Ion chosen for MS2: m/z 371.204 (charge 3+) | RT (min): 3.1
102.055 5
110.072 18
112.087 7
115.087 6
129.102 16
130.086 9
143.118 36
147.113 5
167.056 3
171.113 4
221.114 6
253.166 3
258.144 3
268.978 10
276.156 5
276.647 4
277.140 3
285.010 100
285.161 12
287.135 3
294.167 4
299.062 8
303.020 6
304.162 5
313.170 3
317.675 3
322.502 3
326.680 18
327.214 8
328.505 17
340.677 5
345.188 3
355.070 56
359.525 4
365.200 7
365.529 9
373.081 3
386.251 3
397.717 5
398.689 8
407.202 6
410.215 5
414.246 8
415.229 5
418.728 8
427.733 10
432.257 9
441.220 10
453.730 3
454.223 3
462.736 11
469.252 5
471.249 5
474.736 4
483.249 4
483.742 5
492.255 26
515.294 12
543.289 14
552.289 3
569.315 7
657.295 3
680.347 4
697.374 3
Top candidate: GLRSEHREK (confidence 0.99)
Modified residues: none
Explained intensity: 42%
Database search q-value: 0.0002
From protein: Dihydrolipoyllysine-residue succinyltransferase component of 2-oxoglutarate dehydrogenase complex, mitochondrial (Dlst, Q9D2G2)
Protein's organism: Mus musculus
Precursor neutral mass: 1110.590 Da
Order taken from the database: G1-L2
Matched peaks:
  147.113 y1
  276.156 y2
  432.257 y3
  569.315 y4
  285.161 y4(2+)
  471.249 y7(2+)
  171.113 b2
  327.214 b3
  414.246 b4
  543.289 b5
  680.347 b6
  340.677 b6(2+)
  418.728 b7(2+)
  483.249 b8(2+)
  129.102 y1-H2O
  130.086 y1-NH3
  258.144 y2-H2O
  415.229 y3-NH3
  552.289 y4-NH3
  276.647 y4-NH3(2+)
  462.736 y7-NH3(2+)
  410.215 b7-NH3(2+)
  474.736 b8-NH3(2+)
  143.118 a2
  386.251 a4
  515.294 a5
  365.200 precursor-H2O(3+)
  365.529 precursor-NH3(3+)
  102.055 immonium E
  110.072 immonium H
  112.087 immonium R-NH3

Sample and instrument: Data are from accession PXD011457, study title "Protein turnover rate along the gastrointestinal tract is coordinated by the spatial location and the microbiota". This one is from Mus musculus. Experimental condition: treatment: germ-free. The enzyme used for digestion was trypsin. How were the ions fragmented? By HCD.